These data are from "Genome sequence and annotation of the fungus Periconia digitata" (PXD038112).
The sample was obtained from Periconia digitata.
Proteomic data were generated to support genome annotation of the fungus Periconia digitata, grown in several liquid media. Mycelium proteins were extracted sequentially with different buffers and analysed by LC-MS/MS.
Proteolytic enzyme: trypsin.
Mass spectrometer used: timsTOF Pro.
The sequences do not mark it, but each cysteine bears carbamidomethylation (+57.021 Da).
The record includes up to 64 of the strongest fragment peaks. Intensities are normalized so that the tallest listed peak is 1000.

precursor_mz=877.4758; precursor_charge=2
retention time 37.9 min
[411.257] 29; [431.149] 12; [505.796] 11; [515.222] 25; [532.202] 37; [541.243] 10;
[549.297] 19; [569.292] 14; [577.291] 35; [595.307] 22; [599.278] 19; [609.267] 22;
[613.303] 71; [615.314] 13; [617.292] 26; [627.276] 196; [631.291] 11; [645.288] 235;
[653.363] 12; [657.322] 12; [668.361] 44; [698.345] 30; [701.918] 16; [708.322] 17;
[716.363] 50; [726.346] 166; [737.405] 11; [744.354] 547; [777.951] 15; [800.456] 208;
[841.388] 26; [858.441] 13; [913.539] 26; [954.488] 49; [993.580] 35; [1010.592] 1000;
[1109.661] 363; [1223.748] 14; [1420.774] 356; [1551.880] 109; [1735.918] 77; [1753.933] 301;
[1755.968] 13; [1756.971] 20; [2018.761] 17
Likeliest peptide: SDMPTIVPIPGATLVSR
Confidence: probable, 90%
Modified residues: none
Molecular formula: C77H132N20O24S
Calculated mass: 1752.9444 Da
Precursor error: -4.2 ppm
Backbone bonds with an ion: 6 of 16
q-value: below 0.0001
Protein match: NADP-dependent oxidoreductase domain-containing protein (PDIGIT_LOCUS3237, A0A9W4XFQ6)
Location: 273-289
Protein's organism: Periconia digitata
Residues the ladder does not order: S1-D2, M3-T5, P10-R17
Peak annotations:
800.456,y8
913.539,y9
1010.592,y10
505.796,y10++
1109.661,y11
1551.880,y15
532.202,b5
645.288,b6
744.354,b7
954.488,b9
701.918,y14-H2O++
627.276,b6-H2O
726.346,b7-H2O
617.292,a6
716.363,a7
1753.933,p
411.257,int PTIV